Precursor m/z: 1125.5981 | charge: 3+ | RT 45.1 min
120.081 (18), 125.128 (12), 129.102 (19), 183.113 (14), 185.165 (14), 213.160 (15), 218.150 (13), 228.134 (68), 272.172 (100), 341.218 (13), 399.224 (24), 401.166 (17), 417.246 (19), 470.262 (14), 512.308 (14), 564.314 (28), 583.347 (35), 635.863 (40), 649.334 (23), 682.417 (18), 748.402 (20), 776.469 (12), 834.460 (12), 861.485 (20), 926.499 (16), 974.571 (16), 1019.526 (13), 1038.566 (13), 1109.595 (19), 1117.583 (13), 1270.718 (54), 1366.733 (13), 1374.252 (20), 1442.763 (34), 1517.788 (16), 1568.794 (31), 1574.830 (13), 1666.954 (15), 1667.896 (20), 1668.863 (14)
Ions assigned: y(5) (649.33) | y(6) +V (748.40) | y(7) +L (861.49) | y(8) +L (974.57) | y(11) +PAQ (1270.72) | y(11) 2+ (635.86) | y(13) +GD (1442.76) | y(25) 2+ (1374.25) | y(28) 2+ +GDD (1517.79) | b(3) +GAV (228.13) | b(4) +I (341.22) | y(1)-H2O (129.10) | IGDD internal (401.17) | immonium F (120.08)
Suggested sequence: GAVIGDDPVFSKNIASFTIGDPAQLLVNMKEK (confidence 90%)
Modified residues: none | Formula: C151H244N38O47S | Theoretical neutral mass: 3373.7592 Da | Bond coverage: 9 of 31 | From protein: Uncharacterized protein (Amuc_1569, B2ULK3) | Species: Akkermansia muciniphila | Measured neutral mass: 3373.772 Da
Probable second peptide in the scan: VLADLAVSDEKAFDVIFAQAK, 2+, precursor 1125.61. Ions: b(2) (213.16) | y(2) (218.15) | b(4) (399.22) | y(4) (417.25) | b(5) (512.31) | y(5) (564.31) | b(6) (583.35) | b(7) (682.42) | y(7) (776.47) | y(9) (1038.57) | y(10) (1109.60) | y(12) (1366.73) | y(14) (1568.79)

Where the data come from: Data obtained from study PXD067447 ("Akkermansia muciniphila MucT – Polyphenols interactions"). Material from Akkermansia muciniphila ATCC BAA-835 was analysed. Experimental condition: strain: MucT (ATCC BAA-835); material: cells; medium: basal medium; treatment: vehicle control; time: 21 h. Proteins were digested with trypsin. Note that the data were acquired on Orbitrap Exploris 480 with HCD fragmentation.